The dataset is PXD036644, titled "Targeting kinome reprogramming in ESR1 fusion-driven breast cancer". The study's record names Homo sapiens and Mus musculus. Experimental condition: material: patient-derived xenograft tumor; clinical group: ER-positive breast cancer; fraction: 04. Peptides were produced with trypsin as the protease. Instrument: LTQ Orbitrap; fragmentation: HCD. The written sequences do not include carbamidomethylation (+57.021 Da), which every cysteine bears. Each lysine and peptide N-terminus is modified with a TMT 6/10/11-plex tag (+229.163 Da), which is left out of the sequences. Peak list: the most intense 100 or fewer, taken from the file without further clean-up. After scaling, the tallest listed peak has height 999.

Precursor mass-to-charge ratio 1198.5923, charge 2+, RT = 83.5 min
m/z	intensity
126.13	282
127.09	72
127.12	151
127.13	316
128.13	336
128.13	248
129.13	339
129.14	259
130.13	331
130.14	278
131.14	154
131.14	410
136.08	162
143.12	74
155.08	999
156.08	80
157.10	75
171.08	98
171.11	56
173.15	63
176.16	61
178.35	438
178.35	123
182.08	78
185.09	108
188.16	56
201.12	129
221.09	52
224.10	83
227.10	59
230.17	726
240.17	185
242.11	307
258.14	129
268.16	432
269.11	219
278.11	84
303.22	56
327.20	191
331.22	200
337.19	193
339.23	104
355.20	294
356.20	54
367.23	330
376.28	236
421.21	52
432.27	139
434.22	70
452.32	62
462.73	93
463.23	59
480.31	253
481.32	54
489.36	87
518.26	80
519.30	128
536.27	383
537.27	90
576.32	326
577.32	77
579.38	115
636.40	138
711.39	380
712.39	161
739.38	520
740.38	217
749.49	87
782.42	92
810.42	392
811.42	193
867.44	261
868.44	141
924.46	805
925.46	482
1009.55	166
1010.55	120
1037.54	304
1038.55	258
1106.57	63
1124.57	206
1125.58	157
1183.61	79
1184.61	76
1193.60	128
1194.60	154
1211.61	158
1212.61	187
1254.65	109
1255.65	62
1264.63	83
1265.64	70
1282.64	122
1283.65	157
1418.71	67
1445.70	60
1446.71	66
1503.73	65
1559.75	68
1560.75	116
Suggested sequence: TTSGYAGGLSSAYGGLTSPGLSY
Chance of being right: 0.99
PTMs: only the fixed ones
Molecular formula: C103[13C]4H163N24[15N]O37
Share of listed intensity explained: 74%
Cleavages seen: 17 of 22
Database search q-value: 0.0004
Species: Homo sapiens
Neutral mass: 2395.170 Da
Termini: one end was not made by the enzyme
Fragment annotation: y1+ = 182.08; y2+ = 269.11; y5+ = 536.27; b1+ = 331.22; b2+ = 432.27; b3+ = 519.30; b4+ = 576.32; b5+ = 739.38; b6+ = 810.42; b7+ = 867.44; b8+ = 924.46; b9+ = 1037.54; b10+ = 1124.57; b11+ = 1211.61; b12+ = 1282.64; b13+ = 1445.70; b15+ = 1559.75; y4-H2O+ = 421.21; y5-H2O+ = 518.26; b10-H2O+ = 1106.57; b11-H2O+ = 1193.60; b12-H2O+ = 1264.63; a1+ = 303.22; a5+ = 711.39; a6+ = 782.42; a9+ = 1009.55; a11+ = 1183.61; a12+ = 1254.65; internal SPG-H2O = 224.10; internal SPG = 242.11; internal GLS = 258.14; internal PGL = 268.16; internal YGG = 278.11; internal SPGL = 355.20; immonium Y = 136.08; cleaved tag = 230.17; reporter ion = 126.13; reporter ion = 127.12; reporter ion = 127.13; reporter ion = 128.13; reporter ion = 128.13; reporter ion = 129.13; reporter ion = 129.14; reporter ion = 130.13; reporter ion = 130.14; reporter ion = 131.14; reporter ion = 131.14; internal SPGL iso1 = 356.20; y5+ iso1 = 537.27; b4+ iso1 = 577.32; a5+ iso1 = 712.39; b5+ iso1 = 740.38; b6+ iso1 = 811.42; b7+ iso1 = 868.44; b8+ iso1 = 925.46; a9+ iso1 = 1010.55; b9+ iso1 = 1038.55; b10+ iso1 = 1125.58; a11+ iso1 = 1184.61; b11-H2O+ iso1 = 1194.60; b11+ iso1 = 1212.61; a12+ iso1 = 1255.65; b12-H2O+ iso1 = 1265.64; b12+ iso1 = 1283.65; b13+ iso1 = 1446.71; b15+ iso1 = 1560.75